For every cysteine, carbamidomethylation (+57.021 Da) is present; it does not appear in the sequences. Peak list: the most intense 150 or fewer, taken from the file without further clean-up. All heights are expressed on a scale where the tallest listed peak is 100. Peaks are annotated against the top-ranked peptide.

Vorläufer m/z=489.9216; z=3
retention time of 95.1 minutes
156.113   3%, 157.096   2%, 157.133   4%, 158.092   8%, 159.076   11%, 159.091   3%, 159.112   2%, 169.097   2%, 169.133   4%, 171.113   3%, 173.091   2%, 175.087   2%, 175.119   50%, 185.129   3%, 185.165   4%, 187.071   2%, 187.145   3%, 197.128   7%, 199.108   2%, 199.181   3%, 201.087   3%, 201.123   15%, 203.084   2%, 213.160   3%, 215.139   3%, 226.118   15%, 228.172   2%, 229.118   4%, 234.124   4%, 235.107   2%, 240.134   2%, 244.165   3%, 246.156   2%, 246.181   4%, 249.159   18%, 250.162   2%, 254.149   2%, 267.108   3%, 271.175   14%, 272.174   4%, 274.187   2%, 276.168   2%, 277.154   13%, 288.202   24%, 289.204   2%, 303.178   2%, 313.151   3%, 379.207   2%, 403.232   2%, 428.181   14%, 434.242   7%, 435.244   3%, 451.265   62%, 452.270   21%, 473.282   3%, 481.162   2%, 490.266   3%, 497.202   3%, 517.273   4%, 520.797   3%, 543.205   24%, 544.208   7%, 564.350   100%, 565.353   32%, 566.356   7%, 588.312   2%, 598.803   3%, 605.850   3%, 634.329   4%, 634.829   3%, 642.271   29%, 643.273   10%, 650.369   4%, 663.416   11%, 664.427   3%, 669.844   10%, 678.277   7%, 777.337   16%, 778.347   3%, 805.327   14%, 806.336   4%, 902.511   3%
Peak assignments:
175.12 → y1 +R
288.20 → y2 +I
451.27 → y3 +Y
564.35 → y4 +L
663.42 → y5 +V
197.13 → b2 +VP
642.27 → b6
805.33 → b7 +Y
158.09 → y1-17
271.18 → y2-17
434.24 → y3-17
169.13 → a2
777.34 → a7
185.17 → int. VL-28
213.16 → int. VL
226.12 → int. PQ
249.16 → int. LY-28
277.15 → int. LY
313.15 → int. PQS
543.21 → int. PQSDD
250.16 → int. LY-28 isotope
289.20 → y2 isotope
435.24 → y3-17 isotope
452.27 → y3 isotope
544.21 → int. PQSDD isotope
565.35 → y4 isotope
566.36 → y4 2nd isotope
643.27 → b6 isotope
778.35 → a7 isotope
806.34 → b7 isotope
Likeliest peptide: VPQSDDYVLYIR (very strong)
PTMs: none; Theoretical neutral mass: 1466.7405 Da; Share of listed intensity explained: 74%; Bond coverage: 7 of 11; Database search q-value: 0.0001; Protein: BNR/Asp-box repeat domain protein (SPO2210, Q5LRB9); Residues: 218-229

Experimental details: Species listed for the study: Alteromonas macleodii and Ruegeria pomeroyi DSS-3. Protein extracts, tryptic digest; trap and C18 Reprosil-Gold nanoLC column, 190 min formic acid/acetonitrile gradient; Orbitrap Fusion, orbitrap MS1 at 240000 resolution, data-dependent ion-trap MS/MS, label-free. Sample details: strain: DSS-3; material: cells; medium: acetate. Proteolytic enzyme: trypsin. The instrument used was Orbitrap Fusion.